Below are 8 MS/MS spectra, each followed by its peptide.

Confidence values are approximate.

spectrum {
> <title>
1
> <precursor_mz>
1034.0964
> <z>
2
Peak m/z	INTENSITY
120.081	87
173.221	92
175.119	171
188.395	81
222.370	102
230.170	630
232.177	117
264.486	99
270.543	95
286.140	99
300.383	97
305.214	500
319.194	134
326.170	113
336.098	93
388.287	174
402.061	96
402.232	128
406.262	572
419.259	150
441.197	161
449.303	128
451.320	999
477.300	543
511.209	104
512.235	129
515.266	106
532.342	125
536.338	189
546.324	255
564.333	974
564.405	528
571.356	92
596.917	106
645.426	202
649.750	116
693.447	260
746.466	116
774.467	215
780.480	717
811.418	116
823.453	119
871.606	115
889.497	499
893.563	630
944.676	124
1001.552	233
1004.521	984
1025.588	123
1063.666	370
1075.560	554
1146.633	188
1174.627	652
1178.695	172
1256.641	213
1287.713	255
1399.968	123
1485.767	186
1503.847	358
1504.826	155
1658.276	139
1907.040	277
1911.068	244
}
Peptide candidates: {"[TMTpro]-TASPLDDAVLSELK[TMTpro]": "99%"}
Peak labels: {"y1": 451.32, "y2": 564.41, "y3": 693.45, "y4": 780.48, "y5": 893.56, "y7": 1063.67, "y7²⁺": 532.34, "y8": 1178.70, "y11": 1503.85, "b1": 406.26, "b2": 477.30, "b3": 564.33, "b5": 774.47, "b6": 889.50, "b7": 1004.52, "b8": 1075.56, "b9": 1174.63, "b10": 1287.71, "b3-H2O": 546.32, "b12-H2O": 1485.77, "a2": 449.30, "a3": 536.34, "a9": 1146.63, "parent-NH3²⁺": 1025.59, "DAV internal": 286.14, "PLD internal": 326.17, "PLDD internal": 441.20, "PLDDA internal": 512.24, "cleaved tag": 305.21}

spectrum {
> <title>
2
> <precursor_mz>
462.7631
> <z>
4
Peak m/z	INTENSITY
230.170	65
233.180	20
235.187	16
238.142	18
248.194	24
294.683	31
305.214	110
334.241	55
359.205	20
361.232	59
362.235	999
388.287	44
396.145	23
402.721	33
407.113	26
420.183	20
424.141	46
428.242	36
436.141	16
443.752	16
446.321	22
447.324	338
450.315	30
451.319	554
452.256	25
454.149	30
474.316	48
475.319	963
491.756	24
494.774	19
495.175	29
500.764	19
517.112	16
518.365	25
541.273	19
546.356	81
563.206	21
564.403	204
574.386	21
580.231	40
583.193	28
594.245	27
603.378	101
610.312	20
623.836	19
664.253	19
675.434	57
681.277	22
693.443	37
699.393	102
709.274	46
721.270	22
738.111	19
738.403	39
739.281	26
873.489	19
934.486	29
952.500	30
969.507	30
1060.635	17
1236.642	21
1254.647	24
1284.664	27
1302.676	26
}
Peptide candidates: {"[TMTpro]-GLAGVENVSELK[TMTpro] with an aluminium ion in place of three protons (+23.958 Da) (unlocalised)": "90%"}
Peak labels: {"y1": 451.32, "y2": 564.40, "y3²⁺": 359.21, "y4²⁺": 402.72, "y5²⁺": 452.26, "y9": 1302.68, "b1": 362.24, "b2": 475.32, "b3": 546.36, "b4": 603.38, "y3-H2O": 699.39, "y6-NH3²⁺": 500.76, "y9-H2O": 1284.66, "a1": 334.24, "a2": 447.32, "a3": 518.37, "NVSE[Cation:Al] internal": 454.15, "cleaved tag": 305.21}

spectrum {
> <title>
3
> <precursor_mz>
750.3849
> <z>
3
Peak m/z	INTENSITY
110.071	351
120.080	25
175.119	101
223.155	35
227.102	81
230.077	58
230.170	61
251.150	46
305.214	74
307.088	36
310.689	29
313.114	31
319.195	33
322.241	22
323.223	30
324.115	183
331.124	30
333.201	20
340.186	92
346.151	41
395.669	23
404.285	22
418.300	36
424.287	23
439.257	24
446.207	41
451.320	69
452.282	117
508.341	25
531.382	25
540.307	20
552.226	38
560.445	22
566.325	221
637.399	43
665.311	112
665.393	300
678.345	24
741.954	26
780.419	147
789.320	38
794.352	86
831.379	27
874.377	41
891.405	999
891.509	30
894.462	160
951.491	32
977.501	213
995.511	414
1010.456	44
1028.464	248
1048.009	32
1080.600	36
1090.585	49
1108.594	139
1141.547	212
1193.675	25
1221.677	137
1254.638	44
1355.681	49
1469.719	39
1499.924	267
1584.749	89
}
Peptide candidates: {"[+304.2071]-FNVN[+0.9840]NTILHPEIVEC[+45.9877]R": "90%"}
Peak labels: {"y1": 175.12, "y2": 324.12, "y4": 552.23, "y5": 665.31, "y6": 794.35, "y7": 891.41, "y7²⁺": 446.21, "y8": 1028.46, "y9": 1141.55, "y10": 1254.64, "y11": 1355.68, "y11²⁺": 678.35, "y12": 1469.72, "y13": 1584.75, "b1": 452.28, "b2": 566.33, "b3": 665.39, "b4": 780.42, "b5": 894.46, "b6": 995.51, "b7": 1108.59, "b8": 1221.68, "y2-NH3": 307.09, "y7-NH3": 874.38, "y8-H2O": 1010.46, "b6-H2O": 977.50, "b7-H2O": 1090.59, "a1": 424.29, "a3": 637.40, "a7": 1080.60, "LH-CO internal": 223.16, "PE internal": 227.10, "N[+0.9840]N internal": 230.08, "LH internal": 251.15, "N[+0.9840]NT-H2O internal": 313.11, "N[+0.9840]NT internal": 331.12, "PEI internal": 340.19, "PEIV internal": 439.26, "immonium H": 110.07, "immonium F": 120.08, "cleaved tag": 305.21}

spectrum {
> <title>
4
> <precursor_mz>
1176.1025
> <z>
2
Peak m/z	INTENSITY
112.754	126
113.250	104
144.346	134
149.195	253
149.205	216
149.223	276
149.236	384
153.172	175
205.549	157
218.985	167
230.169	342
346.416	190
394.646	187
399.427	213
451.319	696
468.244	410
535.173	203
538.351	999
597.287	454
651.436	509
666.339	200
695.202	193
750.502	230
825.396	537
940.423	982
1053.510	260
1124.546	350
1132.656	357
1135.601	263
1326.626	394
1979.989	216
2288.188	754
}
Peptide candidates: {"[TMTpro]-M[Dioxidation]EIDDLASNM[Oxidation]EVISK[TMTpro]": "90%"}
Peak labels: {"y1": 451.32, "y2": 538.35, "y3": 651.44, "y4": 750.50, "b1": 468.24, "b2": 597.29, "b4": 825.40, "b5": 940.42, "b6": 1053.51, "b7": 1124.55}

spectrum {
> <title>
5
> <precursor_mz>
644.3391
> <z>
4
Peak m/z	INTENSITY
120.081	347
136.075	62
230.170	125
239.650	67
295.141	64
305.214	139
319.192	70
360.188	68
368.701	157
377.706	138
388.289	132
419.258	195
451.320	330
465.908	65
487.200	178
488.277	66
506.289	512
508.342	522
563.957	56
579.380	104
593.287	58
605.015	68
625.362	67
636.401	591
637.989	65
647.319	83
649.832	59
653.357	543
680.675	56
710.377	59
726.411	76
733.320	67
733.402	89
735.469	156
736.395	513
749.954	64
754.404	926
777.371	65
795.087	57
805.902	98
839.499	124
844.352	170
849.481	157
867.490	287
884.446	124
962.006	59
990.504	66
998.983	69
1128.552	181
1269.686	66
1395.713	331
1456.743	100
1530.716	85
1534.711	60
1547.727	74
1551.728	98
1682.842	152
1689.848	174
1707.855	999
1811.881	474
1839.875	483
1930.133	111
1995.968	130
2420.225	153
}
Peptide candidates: {"[TMTpro]-NSFTIPSQPGIPEEVGAGK[TMTpro] plus a calcium ion in place of two protons (+37.947 Da), site not determined": "90%"}
Peak labels: {"y1": 451.32, "y2": 508.34, "y3": 579.38, "y4": 636.40, "y5": 735.47, "y8": 1128.55, "y10²⁺": 649.83, "y11": 1395.71, "y13²⁺": 805.90, "y14": 1707.86, "b1": 419.26, "b2": 506.29, "b3": 653.36, "b4": 754.40, "b5": 867.49, "b14": 1839.88, "b16": 1995.97, "y14-H2O": 1689.85, "b2-H2O": 488.28, "b4-H2O": 736.40, "b5-H2O": 849.48, "a3": 625.36, "a4": 726.41, "a5": 839.50, "a14": 1811.88, "immonium F": 120.08, "cleaved tag": 305.21}

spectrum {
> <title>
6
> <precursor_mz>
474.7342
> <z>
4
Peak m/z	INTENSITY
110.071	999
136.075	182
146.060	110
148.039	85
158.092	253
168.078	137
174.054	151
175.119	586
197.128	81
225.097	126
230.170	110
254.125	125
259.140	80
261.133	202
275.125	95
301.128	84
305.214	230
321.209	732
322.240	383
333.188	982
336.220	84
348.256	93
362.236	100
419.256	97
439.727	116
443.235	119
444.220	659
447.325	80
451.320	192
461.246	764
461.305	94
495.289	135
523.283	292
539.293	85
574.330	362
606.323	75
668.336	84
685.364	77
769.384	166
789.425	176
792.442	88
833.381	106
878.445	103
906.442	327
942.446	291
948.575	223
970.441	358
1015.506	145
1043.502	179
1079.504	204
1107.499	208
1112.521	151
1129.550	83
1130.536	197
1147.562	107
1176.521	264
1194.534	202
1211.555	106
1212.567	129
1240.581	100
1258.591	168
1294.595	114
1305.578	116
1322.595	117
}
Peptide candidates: {"[TMTpro]-W[Dioxidation]M[Oxidation]YHHSQLQGTR": "90%"}
Peak labels: {"y1": 175.12, "y3": 333.19, "y4": 461.25, "y5": 574.33, "y7": 789.43, "b1": 523.28, "b3": 833.38, "b4": 970.44, "b5": 1107.50, "b6": 1194.53, "b7": 1322.60, "y1-NH3": 158.09, "y2-NH3": 259.14, "y4-H2O": 443.24, "y4-NH3": 444.22, "y6-NH3": 685.36, "b2-CH4SO": 606.32, "b3-CH4SO": 769.38, "b4-CH4SO": 906.44, "b5-CH4SO": 1043.50, "b6-CH4SO": 1130.54, "b6-H2O": 1176.52, "b7-CH4SO": 1258.59, "a1": 495.29, "a4": 942.45, "a5": 1079.50, "a7": 1294.60, "HS internal": 225.10, "HH internal": 275.13, "YH internal": 301.13, "immonium H": 110.07, "immonium Y": 136.08, "cleaved tag": 305.21}

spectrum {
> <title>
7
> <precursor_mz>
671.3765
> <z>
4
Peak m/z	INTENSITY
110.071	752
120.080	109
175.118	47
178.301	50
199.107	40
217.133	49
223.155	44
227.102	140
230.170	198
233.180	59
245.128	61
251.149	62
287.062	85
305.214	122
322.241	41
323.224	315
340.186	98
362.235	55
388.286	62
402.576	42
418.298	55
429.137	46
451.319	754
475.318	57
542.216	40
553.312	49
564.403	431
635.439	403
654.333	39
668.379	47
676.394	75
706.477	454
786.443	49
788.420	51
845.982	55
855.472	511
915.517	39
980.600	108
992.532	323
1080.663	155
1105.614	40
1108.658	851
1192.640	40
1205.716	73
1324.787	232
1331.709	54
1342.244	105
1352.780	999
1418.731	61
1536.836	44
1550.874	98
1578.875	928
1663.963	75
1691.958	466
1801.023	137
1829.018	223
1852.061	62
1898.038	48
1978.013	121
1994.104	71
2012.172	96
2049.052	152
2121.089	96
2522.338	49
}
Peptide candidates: {"[+304.2071]-FRGISNQPFPELHC[+45.9877]AALK[+304.2071]": "90%"}
Peak labels: {"y1": 451.32, "y2": 564.40, "y3": 635.44, "y4": 706.48, "y5": 855.47, "y6": 992.53, "y7": 1105.61, "y7²⁺": 553.31, "y9": 1331.71, "y11²⁺": 788.42, "PEL internal": 340.19, "HC[+45.9877]AA internal": 429.14, "immonium H": 110.07, "immonium F": 120.08, "cleaved tag": 305.21}

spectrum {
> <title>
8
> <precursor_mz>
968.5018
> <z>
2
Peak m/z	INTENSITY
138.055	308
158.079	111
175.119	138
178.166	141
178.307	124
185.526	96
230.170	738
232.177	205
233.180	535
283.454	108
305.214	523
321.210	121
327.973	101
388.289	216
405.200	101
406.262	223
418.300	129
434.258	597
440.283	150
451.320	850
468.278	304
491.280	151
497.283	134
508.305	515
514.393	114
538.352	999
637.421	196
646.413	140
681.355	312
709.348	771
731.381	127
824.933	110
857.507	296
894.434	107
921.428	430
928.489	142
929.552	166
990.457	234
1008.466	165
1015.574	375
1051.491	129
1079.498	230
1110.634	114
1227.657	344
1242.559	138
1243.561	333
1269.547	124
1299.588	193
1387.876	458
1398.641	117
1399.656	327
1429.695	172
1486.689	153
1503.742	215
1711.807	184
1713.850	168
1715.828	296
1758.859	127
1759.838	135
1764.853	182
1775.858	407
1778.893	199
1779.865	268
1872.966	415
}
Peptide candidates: {"[TMTpro]-EGW[Dioxidation]PDSAYGVSK[TMTpro]": "90%"}
Peak labels: {"y1": 451.32, "y2": 538.35, "y3": 637.42, "y5": 857.51, "y7": 1015.57, "y9": 1227.66, "b1": 434.26, "b2": 491.28, "b3": 709.35, "b5": 921.43, "b6": 1008.47, "b7": 1079.50, "b8": 1242.56, "b9": 1299.59, "b10": 1398.64, "b6-H2O": 990.46, "a1": 406.26, "a3": 681.36, "cleaved tag": 305.21}

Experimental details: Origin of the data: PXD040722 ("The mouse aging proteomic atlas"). This one is from Mus musculus. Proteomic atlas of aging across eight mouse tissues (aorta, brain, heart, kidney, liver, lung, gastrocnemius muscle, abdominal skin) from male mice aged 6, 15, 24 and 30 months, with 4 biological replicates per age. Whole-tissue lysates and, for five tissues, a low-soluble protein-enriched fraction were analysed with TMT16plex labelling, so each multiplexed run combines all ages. Digestion was done with trypsin. These spectra were measured on Orbitrap Fusion Lumos.